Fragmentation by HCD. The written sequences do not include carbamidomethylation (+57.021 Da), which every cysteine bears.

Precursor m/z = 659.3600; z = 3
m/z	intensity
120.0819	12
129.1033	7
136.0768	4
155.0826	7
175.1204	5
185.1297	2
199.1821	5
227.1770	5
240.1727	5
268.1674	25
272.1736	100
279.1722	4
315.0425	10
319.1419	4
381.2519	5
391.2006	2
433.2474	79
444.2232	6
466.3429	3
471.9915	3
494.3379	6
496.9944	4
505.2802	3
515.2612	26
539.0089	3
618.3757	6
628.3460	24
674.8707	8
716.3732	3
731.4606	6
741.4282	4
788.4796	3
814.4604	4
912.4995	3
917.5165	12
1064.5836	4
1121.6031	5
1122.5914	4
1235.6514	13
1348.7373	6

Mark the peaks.
175.1204: y1 +R, 272.1736: y2 +P, 444.2232: y4 +GD, 515.2612: y5 +A, 628.3460: y6 +I, 741.4282: y7 +L, 912.4995: y9 +GN, 505.2802: b5, 788.4796: b8 +ILG, 917.5165: b9 +E, 1064.5836: b10 +F, 1121.6031: b11 +G, 1235.6514: b12 +N, 1348.7373: b13 +L, 674.8707: b13++, 268.1674: b3-NH3, 185.1297: internal-IA, 199.1821: internal-IL-CO, 227.1770: internal-IL, 319.1419: internal-FGN, 391.2006: internal-GGYI, 120.0819: Imm-F, 136.0768: Imm-Y

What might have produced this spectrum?
KVGGYILGEFGNLIAGDPR, very high